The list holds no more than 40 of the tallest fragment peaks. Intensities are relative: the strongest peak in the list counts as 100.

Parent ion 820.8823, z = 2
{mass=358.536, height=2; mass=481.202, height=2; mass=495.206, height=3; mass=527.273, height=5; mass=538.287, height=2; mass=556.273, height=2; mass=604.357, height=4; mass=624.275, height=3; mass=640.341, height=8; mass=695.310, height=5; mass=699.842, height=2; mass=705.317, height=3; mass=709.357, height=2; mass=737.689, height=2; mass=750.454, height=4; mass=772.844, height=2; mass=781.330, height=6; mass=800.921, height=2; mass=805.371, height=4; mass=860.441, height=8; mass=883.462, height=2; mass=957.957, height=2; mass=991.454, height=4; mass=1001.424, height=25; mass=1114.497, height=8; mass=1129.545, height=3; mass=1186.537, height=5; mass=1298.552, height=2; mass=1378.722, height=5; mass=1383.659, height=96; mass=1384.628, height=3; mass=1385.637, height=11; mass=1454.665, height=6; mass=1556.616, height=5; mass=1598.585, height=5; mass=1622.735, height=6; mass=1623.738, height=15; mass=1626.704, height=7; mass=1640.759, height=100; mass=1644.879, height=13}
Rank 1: WAPTAIGYSAQGMC(cam)K
Confidence: 0.80
Labelled peaks:
  495.206 y4
  781.330 y7
  1001.424 y9
  1114.497 y10
  1383.659 y13
  1454.665 y14
  640.341 b6
  860.441 b8
  1129.545 b11-NH3
  1186.537 b12-NH3
  1640.759 p

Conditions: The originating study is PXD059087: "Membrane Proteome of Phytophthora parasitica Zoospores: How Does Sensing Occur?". The material is from Phytophthora nicotianae. Experimental condition: material: zoospore flagella membrane fraction; time: zoospore stage; medium: V8 liquid medium, then 2% water agar for 7 days, zoospores released in water; extract: membrane-enriched (Mem-PER), SDS-PAGE gel band in-gel tryptic digest. Enzyme: trypsin. Instrument: timsTOF Pro.